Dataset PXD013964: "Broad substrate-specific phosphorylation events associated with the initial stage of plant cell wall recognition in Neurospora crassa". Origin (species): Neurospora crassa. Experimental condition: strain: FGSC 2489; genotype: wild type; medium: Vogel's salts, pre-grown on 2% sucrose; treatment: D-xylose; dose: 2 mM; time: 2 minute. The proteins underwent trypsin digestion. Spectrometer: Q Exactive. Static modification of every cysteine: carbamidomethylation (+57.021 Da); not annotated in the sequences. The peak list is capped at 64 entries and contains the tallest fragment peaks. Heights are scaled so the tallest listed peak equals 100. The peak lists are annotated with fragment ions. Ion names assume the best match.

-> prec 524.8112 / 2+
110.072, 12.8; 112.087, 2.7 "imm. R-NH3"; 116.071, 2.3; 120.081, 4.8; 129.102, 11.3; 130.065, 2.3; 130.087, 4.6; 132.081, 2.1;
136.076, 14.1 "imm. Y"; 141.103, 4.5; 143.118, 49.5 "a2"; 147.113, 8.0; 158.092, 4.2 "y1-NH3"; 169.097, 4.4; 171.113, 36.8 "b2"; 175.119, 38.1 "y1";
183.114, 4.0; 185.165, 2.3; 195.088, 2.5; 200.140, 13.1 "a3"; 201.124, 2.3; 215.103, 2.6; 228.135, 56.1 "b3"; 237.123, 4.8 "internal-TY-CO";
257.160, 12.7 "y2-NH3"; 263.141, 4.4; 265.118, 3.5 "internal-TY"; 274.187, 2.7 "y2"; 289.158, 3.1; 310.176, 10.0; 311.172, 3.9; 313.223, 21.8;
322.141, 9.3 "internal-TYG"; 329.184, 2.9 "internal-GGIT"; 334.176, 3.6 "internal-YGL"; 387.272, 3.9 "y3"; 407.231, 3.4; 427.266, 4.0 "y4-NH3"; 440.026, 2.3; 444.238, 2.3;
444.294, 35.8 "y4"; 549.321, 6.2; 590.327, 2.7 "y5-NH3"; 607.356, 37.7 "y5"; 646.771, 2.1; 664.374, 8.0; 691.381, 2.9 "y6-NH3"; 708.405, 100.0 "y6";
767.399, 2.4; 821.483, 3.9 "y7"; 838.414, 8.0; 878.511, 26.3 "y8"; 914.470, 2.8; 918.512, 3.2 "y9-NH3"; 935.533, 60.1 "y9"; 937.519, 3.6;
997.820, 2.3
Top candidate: LGGITYGLVR
Posterior probability: 99%
Modifications: none
Elemental formula: C48H81N13O13
Calculated mass: 1047.6077 Da
Error: +0.2 ppm
Explained intensity: 77%
Source protein: Flavoprotein oxygenase (NCU00236, Q7RZX5)
Location: 323-332
Observed mass: 1047.608 Da
Residues the ladder does not order: none